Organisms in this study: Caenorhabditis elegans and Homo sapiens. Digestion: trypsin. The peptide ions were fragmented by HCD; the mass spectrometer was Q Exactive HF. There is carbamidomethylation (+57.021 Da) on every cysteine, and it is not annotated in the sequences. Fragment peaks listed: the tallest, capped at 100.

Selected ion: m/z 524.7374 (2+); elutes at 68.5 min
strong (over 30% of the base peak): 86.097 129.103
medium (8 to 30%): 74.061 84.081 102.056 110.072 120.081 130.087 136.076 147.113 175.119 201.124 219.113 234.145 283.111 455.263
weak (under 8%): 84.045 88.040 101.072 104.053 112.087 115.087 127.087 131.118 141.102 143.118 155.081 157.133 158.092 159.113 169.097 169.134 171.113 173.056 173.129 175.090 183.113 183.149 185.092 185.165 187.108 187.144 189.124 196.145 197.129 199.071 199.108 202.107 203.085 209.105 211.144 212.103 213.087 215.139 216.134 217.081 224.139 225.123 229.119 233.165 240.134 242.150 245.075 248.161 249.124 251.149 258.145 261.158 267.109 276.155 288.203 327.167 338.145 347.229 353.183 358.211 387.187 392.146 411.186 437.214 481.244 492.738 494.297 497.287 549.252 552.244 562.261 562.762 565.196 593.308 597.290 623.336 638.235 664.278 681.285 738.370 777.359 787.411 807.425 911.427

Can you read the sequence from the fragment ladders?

Precursor at m/z 524.7374 and 2+, hence neutral mass 1047.460 Da.

y series, read from the C-terminus, starting from water plus a proton (19.018):
y1 147.113: +128.095 = K
y2 234.145: +87.032 = S
y3 347.229: +113.084 = L/I
y4 494.297: +147.068 = F
y5 623.336: +129.039 = E
y6 738.370: +115.034 = D
From the final y ion to the full peptide (MH+): 310.10 = maybe M(+15.99) + Y; order not shown

Reading, N- to C-terminus: {310.10}DEFLSK (unresolved stretches are given as masses). Each L may be isoleucine.

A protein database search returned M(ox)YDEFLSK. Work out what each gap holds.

310.10: M(ox)Y, 310.099 by calculation
The whole peptide comes to 1047.458 Da, against 1047.460 measured.

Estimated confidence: very high
Assigned peaks: 84.045 is imm. E-H2O, 84.081 is imm. K-NH3, 86.097 is imm. L/I, 88.040 is imm. D, 102.056 is imm. E, 104.053 is imm. M, 120.081 is imm. F, 129.103 is y1-H2O, 130.087 is y1-NH3, 136.076 is imm. Y, 147.113 is y1, 216.134 is y2-H2O, 234.145 is y2, 283.111 is a2, 347.229 is y3, 392.146 is internal DEF, 492.738 is p-CH4SO^2, 494.297 is y4, 623.336 is y5, 738.370 is y6
Another precursor seems to contribute: AHEVDELLDGSEEK (3+, m/z 524.25): 209.105 is b2, 276.155 is y2, 338.145 is b3, 437.214 is b4, 549.252 is y5, 552.244 is b5, 664.278 is y6, 681.285 is b6, 777.359 is y7